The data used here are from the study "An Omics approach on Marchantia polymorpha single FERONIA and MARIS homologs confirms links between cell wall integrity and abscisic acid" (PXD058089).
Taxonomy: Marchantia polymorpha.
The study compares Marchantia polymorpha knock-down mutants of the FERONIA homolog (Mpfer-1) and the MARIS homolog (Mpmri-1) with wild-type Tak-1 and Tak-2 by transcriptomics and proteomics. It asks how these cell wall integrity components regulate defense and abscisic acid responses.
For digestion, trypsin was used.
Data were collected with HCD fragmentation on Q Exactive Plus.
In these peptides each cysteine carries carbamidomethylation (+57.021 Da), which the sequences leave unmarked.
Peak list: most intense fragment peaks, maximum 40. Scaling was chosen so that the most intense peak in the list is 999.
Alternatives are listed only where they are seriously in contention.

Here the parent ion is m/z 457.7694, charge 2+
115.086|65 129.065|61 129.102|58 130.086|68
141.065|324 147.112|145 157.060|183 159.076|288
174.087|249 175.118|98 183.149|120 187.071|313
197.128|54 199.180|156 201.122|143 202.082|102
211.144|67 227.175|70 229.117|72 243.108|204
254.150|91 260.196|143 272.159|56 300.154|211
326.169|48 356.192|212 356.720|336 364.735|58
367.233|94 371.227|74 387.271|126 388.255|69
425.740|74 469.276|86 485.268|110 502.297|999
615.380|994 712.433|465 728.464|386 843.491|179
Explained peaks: 129.102 is y1-18; 130.086 is y1-17; 147.112 is y1; 159.076 is a2; 187.071 is b2; 199.180 is int(LL-28); 201.122 is int(DL-28); 227.175 is int(LL); 229.117 is int(DL); 243.108 is int(NQ); 260.196 is y2; 272.159 is a3; 300.154 is b3; 356.192 is int(LNQ); 364.735 is y6^2; 371.227 is y3-17; 388.255 is y3; 469.276 is int(LLNQ); 485.268 is y4-17; 502.297 is y4; 615.380 is y5; 728.464 is y6; 843.491 is y7
Peptide call: ADLLNQLK
Match confidence: secure, 99%
Could also be: none
Theoretical neutral mass: 913.5233 Da
Error: +1.1 ppm
Share of listed intensity explained: 67%
Backbone bonds with an ion: 7 of 7
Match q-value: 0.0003
Precursor neutral mass: 913.524 Da
Residues the ladder does not order: none